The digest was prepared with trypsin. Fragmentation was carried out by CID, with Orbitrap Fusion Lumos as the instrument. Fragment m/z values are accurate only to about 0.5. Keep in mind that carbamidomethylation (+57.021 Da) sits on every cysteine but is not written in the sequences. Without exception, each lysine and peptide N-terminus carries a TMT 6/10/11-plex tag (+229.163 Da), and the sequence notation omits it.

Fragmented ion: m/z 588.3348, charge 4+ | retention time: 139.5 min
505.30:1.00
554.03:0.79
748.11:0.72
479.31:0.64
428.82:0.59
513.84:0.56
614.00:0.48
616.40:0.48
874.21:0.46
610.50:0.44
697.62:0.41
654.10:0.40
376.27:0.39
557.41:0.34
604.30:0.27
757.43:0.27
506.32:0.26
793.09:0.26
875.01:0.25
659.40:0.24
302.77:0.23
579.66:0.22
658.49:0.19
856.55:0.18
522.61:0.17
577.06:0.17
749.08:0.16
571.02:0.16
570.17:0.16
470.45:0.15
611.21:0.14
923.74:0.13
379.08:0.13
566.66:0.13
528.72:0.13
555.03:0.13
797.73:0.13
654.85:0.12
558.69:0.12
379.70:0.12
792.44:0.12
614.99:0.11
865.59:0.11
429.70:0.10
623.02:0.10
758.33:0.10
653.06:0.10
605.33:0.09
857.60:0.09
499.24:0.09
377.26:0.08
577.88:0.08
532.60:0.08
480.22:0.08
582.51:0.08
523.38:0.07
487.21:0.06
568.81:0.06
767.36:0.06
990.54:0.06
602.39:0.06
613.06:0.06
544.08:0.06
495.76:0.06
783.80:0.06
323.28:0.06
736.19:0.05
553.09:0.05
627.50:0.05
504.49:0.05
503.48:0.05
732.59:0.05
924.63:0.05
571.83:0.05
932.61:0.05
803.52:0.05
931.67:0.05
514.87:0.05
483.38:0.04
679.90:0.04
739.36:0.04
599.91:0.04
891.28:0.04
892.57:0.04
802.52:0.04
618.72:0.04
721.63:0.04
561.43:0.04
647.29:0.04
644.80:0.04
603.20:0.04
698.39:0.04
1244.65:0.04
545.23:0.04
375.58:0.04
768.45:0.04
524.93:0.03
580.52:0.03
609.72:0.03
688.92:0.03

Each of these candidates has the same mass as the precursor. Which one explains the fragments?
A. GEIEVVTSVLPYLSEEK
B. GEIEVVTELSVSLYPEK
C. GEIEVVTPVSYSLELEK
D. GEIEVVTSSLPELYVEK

The answer is D. Number of matched b and y ions: 12 for A, 11 for B, 9 for C and 15 for D.

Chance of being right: 0.99
Fragment matches: 376.27 y1 | 505.30 y2 | 604.30 y3 | 302.77 y3(2+) | 767.36 y4 | 554.03 y7(2+) | 610.50 y8(2+) | 654.10 y9(2+) | 697.62 y10(2+) | 748.11 y11(2+) | 797.73 y12(2+) | 658.49 b4 | 757.43 b5 | 856.55 b6 | 428.82 b6(2+) | 479.31 b7(2+) | 1244.65 b10 | 623.02 b10(2+) | 792.44 b13(2+) | 874.21 b14(2+) | 923.74 b15(2+) | 513.84 b8-H2O(2+) | 557.41 b9-H2O(2+) | 614.00 b10-H2O(2+) | 377.26 y1 isotope | 506.32 y2 isotope | 605.33 y3 isotope | 758.33 b5 isotope | 768.45 y4 isotope | 857.60 b6 isotope